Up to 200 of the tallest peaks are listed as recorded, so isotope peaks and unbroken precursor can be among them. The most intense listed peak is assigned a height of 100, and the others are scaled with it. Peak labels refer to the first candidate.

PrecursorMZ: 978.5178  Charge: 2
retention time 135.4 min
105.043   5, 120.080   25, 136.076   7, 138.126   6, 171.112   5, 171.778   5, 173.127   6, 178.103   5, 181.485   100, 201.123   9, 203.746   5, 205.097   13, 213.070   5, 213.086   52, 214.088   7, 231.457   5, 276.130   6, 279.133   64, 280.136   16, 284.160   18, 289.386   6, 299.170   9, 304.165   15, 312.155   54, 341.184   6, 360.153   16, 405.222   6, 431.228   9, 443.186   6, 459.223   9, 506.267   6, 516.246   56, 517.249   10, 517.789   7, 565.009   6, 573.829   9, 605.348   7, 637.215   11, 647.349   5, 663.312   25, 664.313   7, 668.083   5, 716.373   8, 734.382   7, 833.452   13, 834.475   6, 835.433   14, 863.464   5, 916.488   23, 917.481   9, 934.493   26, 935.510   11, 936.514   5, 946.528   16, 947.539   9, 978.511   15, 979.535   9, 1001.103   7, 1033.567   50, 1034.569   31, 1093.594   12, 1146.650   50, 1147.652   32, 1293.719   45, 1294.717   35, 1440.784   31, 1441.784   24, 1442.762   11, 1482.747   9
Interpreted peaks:
205.097	y1
304.165	y2
516.246	y4
663.312	y5
201.123	b2
506.267	b5
734.382	b7
835.433	b8
934.493	b9
1033.567	b10
1146.650	b11
573.829	b11++
1293.719	b12
1440.784	b13
716.373	b7-H2O
916.488	b9-H2O
173.127	a2
978.511	prec++
213.086	internal-PD
312.155	internal-PDV
360.153	internal-FPD
405.222	internal-VPAH
459.223	internal-FPDV
120.080	Imm-F
214.088	internal-PD isotope
517.249	y4 isotope
664.313	y5 isotope
1034.569	b10 isotope
1147.652	b11 isotope
1294.717	b12 isotope
1441.784	b13 isotope
Proposed peptides:
* TVPAHVETVVLFFPDVW (0.99)
PTMs: none | Molecular formula: C96H138N20O24 | Calculated mass: 1955.0193 Da | Mass error: +0.9 ppm | Matched intensity: 61% | Bonds covered: 11 of 16 | Precursor neutral mass: 1955.021 Da | Peptide ends: one end was not made by the enzyme | Order taken from the database: T1-V2, P3-H5, V6-E7, P14-D15

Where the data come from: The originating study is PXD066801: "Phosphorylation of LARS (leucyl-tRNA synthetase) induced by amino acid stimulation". The material is from Homo sapiens. The study asks which post-translational modifications leucyl-tRNA synthetase (LARS) acquires when cells are stimulated with amino acids, linked to its lysosomal, mTORC1-activating role. FLAG-tagged LARS expressed in HEK293T cells was affinity-purified after 24 h amino acid starvation or after 1 h amino acid restimulation, and the LARS gel band was analysed for phosphorylation. Conditions of this sample: strain: HEK293T; material: cells; genotype: overexpression of FLAG-tagged LARS; extract: anti-FLAG affinity purification, in-gel digest of LARS band. enzyme=trypsin. Mass spectrometer used: Orbitrap Eclipse.